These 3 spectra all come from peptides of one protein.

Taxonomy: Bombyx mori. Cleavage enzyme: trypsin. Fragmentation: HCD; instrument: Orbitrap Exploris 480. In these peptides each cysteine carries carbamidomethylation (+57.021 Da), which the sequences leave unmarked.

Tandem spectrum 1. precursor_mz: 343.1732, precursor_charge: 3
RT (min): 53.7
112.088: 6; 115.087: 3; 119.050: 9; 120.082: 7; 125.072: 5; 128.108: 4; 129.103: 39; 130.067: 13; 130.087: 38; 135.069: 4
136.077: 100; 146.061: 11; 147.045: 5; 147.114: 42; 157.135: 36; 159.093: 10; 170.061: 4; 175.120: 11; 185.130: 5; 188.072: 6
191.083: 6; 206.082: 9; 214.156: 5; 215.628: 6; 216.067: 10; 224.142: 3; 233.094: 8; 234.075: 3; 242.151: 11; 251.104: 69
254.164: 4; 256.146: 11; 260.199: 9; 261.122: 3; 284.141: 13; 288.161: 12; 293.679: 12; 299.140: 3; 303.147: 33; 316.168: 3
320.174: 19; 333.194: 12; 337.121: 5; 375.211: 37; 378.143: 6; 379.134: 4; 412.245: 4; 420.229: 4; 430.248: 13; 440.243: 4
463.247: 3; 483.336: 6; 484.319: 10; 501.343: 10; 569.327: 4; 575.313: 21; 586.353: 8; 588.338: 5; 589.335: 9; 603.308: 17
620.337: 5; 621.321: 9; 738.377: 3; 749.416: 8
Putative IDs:
1. DYYRPWK (high)
Assigned peaks:
m/z 136.08: imm. Y
m/z 251.10: a2
m/z 147.11: y1
m/z 129.10: y1-H2O
m/z 130.09: y1-NH3
m/z 375.21: y5(2+)
m/z 320.17: int(YR)
m/z 603.31: int(YRPW)
m/z 430.25: y3
m/z 284.14: int(PW)
m/z 333.19: y2
m/z 293.68: y4(2+)
m/z 256.15: int(PW-CO)
m/z 159.09: imm. W
m/z 586.35: y4
m/z 749.42: y5
m/z 112.09: imm. R-NH3
m/z 215.63: y3(2+)
m/z 254.16: int(RP)
m/z 569.33: y4-NH3
m/z 440.24: int(RPW)
m/z 316.17: y2-NH3

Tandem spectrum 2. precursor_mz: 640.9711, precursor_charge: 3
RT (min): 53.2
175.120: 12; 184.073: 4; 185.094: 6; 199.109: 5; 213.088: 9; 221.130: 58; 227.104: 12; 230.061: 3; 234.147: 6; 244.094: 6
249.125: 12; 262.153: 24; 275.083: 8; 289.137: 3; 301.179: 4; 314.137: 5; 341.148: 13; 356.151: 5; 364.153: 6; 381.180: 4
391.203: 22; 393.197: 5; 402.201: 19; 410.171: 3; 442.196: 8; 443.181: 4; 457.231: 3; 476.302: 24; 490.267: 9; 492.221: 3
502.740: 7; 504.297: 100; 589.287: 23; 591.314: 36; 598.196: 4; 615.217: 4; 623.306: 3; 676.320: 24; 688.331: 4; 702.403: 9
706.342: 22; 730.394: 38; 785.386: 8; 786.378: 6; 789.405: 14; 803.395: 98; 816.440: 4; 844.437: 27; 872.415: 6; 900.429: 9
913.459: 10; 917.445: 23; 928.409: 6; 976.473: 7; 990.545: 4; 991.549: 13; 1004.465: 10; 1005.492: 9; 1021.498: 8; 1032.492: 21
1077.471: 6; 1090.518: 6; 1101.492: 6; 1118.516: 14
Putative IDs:
1. RYALPENCNPDTVESR (high)
Assigned peaks:
m/z 504.30: b4
m/z 803.40: y7
m/z 730.39: b6
m/z 591.31: y5
m/z 844.44: b7
m/z 262.15: y2
m/z 476.30: a4
m/z 917.45: y8
m/z 706.34: y6
m/z 402.20: y7(2+)
m/z 1118.52: b9
m/z 341.15: int(PEN)
m/z 175.12: y1
m/z 227.10: int(PE)
m/z 1004.47: b8
m/z 702.40: a6
m/z 490.27: y4
m/z 213.09: int(PD)
m/z 275.08: int(NC)
m/z 785.39: y7-H2O
m/z 502.74: b8(2+)
m/z 976.47: a8
m/z 244.09: int(EN)
m/z 1090.52: a9
m/z 1077.47: y9
m/z 185.09: int(PD-CO)
m/z 1101.49: b9-NH3
m/z 393.20: y7-H2O(2+)
m/z 199.11: int(PE-CO)
m/z 314.14: int(PDT)
m/z 688.33: y6-H2O
m/z 816.44: a7
m/z 301.18: b5(2+)
Likely interfering peptide: TFDQLSPEESK (2+, m/z 640.81): y2 234.15, b2 249.13, b3 364.15, y5 589.29, y6 676.32, y7 789.41, y9 1032.49

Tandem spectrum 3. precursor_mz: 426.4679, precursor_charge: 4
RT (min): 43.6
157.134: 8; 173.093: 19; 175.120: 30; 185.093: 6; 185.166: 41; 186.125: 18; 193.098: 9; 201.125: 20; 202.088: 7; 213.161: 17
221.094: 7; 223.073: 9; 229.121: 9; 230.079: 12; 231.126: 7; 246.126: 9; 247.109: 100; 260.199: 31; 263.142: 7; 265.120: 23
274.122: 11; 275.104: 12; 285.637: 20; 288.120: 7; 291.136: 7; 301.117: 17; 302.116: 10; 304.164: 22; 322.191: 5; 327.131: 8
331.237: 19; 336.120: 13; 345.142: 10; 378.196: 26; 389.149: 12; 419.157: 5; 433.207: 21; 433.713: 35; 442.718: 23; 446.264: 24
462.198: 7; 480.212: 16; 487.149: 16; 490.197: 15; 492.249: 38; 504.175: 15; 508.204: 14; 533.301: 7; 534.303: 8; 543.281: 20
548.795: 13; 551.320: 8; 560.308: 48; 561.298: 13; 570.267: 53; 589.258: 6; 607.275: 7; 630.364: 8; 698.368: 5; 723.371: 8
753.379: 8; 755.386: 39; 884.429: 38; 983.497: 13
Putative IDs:
1. TADGYVIVEGKHEER (high)
Assigned peaks:
m/z 570.27: y4
m/z 185.17: int(VI-CO)
m/z 755.39: y6
m/z 492.25: y8(2+)
m/z 884.43: y7
m/z 433.71: y7-H2O(2+)
m/z 175.12: y1
m/z 378.20: y6(2+)
m/z 442.72: y7(2+)
m/z 304.16: y2
m/z 433.21: y3
m/z 201.13: int(VE-CO)
m/z 285.64: y4(2+)
m/z 173.09: b2
m/z 186.13: int(GK)
m/z 213.16: int(VI)
m/z 480.21: a5
m/z 490.20: b5-H2O
m/z 508.20: b5
m/z 983.50: y8
m/z 548.80: y9(2+)
m/z 336.12: int(DGY)
m/z 345.14: b4
m/z 229.12: int(VE)
m/z 193.10: int(GY-CO)
m/z 327.13: b4-H2O
m/z 607.28: b6
m/z 221.09: int(GY)
m/z 263.14: int(YV)
m/z 288.12: b3
m/z 698.37: y5

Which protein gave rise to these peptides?
Heat shock protein hsp20.1 (Hsp20.1, Q5R1P6).

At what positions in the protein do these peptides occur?
DYYRPWK (41-47), TADGYVIVEGKHEER (85-99), RYALPENCNPDTVESR (113-128).

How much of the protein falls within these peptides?
38 of 178 residues (21%).